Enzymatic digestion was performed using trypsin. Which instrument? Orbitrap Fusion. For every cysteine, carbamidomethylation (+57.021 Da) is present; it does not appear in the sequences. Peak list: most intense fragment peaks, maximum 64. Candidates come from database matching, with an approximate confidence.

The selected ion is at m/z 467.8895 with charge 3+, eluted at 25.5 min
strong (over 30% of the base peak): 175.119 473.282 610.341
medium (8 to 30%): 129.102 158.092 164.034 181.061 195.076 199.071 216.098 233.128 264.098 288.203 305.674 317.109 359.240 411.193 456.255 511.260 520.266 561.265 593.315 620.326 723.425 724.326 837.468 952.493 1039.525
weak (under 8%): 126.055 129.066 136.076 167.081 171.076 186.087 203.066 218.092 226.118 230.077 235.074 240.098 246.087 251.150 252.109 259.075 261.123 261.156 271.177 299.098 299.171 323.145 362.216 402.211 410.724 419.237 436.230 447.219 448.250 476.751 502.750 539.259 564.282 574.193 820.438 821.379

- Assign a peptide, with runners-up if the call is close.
  SQM(+15.99)SDNLHNAIR (0.99)

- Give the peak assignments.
  158.092 = y1-NH3, 175.119 = y1, 186.087 = int(NA), 199.071 = b2-NH3, 203.066 = int(SD), 216.098 = b2, 230.077 = int(DN), 235.074 = int(M(+15.99)S), 251.150 = int(LH), 252.109 = int(HN), 271.177 = y2-NH3, 288.203 = y2, 299.098 = int(SDN-H2O), 299.171 = int(NAI), 305.674 = y5++, 317.109 = int(SDN), 323.145 = int(HNA), 359.240 = y3, 362.216 = y6++, 410.724 = y7-NH3++, 419.237 = y7++, 436.230 = int(LHNA), 456.255 = y4-NH3, 473.282 = y4, 476.751 = y8++, 511.260 = y9-H2O++, 520.266 = y9++, 593.315 = y5-NH3, 610.341 = y5, 723.425 = y6, 820.438 = y7-NH3, 837.468 = y7, 952.493 = y8, 1039.525 = y9

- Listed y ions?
  y1, y2, y3, y4, y5, y6, y7, y8 and y9.